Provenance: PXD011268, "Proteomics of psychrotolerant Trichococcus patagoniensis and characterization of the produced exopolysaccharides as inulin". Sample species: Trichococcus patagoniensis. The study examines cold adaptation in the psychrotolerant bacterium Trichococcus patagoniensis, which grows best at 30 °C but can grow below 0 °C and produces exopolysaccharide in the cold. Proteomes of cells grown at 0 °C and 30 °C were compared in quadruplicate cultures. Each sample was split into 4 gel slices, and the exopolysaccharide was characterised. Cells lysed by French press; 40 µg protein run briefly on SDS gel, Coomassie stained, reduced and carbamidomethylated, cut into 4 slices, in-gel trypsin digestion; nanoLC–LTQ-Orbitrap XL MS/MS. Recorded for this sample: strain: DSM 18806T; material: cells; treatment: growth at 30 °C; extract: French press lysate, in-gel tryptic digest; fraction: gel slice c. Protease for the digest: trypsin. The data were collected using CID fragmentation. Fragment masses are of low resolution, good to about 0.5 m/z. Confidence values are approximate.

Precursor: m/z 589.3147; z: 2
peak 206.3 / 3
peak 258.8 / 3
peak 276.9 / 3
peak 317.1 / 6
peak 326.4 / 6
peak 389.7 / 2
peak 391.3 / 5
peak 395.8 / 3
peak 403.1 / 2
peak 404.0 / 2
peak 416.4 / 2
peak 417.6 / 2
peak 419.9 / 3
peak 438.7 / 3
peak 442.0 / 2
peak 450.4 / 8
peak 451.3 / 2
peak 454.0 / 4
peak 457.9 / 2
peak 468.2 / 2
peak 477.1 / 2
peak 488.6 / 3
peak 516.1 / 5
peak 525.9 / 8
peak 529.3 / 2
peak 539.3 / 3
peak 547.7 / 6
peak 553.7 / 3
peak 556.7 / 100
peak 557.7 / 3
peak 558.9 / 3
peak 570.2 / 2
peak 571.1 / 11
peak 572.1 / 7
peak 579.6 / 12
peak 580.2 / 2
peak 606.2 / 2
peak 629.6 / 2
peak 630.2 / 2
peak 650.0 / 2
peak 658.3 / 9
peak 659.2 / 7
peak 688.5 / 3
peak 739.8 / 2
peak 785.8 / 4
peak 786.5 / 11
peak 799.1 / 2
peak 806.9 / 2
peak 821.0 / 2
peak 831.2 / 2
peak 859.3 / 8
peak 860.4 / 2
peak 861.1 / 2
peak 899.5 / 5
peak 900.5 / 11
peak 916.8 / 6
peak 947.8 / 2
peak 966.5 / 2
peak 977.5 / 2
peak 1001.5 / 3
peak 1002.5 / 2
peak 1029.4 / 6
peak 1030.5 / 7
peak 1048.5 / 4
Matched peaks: 1030.5 y(9), 786.5 b(7)-H2O, 900.5 b(8)-NH3 or y(8)-NH3
Candidate: M[+15.9949]LLNAMNINK
Est. probability: 0.20
Other possibilities: MLLNAM[+15.9949]NINK 0.20; QLREAGVEM[+15.9949]K picked at isotope +1 0.15